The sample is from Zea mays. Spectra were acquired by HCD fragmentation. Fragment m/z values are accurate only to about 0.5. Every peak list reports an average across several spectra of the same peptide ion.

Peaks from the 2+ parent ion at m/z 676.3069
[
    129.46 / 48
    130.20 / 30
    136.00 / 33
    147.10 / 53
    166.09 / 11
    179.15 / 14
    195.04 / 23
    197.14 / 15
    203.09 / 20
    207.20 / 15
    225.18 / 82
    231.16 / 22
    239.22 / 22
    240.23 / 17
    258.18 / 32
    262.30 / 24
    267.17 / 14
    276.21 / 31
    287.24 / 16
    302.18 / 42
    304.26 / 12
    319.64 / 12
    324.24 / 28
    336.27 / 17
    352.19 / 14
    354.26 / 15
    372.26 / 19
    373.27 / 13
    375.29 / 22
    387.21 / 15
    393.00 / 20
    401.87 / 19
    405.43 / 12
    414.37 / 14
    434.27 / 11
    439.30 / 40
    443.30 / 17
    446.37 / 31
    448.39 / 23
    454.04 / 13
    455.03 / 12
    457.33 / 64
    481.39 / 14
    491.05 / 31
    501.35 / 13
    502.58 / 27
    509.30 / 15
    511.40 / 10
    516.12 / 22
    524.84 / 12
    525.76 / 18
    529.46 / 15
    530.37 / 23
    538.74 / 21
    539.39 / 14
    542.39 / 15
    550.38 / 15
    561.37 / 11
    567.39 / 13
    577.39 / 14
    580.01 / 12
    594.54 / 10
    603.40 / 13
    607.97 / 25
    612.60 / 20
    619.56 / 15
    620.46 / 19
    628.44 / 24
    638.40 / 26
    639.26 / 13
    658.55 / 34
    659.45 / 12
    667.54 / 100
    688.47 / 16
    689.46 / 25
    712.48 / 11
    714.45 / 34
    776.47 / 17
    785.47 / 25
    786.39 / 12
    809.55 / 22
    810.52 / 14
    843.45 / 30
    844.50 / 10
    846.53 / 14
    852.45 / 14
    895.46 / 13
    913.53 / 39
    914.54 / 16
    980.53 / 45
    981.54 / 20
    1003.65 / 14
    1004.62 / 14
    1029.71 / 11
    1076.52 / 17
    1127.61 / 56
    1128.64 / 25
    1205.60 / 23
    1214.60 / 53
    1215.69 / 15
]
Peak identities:
147.10  y(1)
276.21  y(2)
439.30  y(3)
567.39  y(4)
714.45  y(5)
843.45  y(6)
980.53  y(7)
491.05  y(7)^2+
1127.61  y(8)
1214.60  y(9)
607.97  y(9)^2+
225.18  b(2)
372.26  b(3)
509.30  b(4)
638.40  b(5)
785.47  b(6)
913.53  b(7)
457.33  b(7)^2+
1076.52  b(8)
1205.60  b(9)
130.20  y(1)-17
258.18  y(2)-18
207.20  b(2)-18
354.26  b(3)-18
895.46  b(7)-18
197.14  a(2)
481.39  a(4)
667.54  p-18^2+
136.00  imm. Y
639.26  b(5) iso1
786.39  b(6) iso1
844.50  y(6) iso1
914.54  b(7) iso1
981.54  y(7) iso1
1128.64  y(8) iso1
1215.69  y(9) iso1
Best candidate: HSFHEFQYEK
Posterior probability: 99%
Mods: none; Theoretical neutral mass: 1350.5993 Da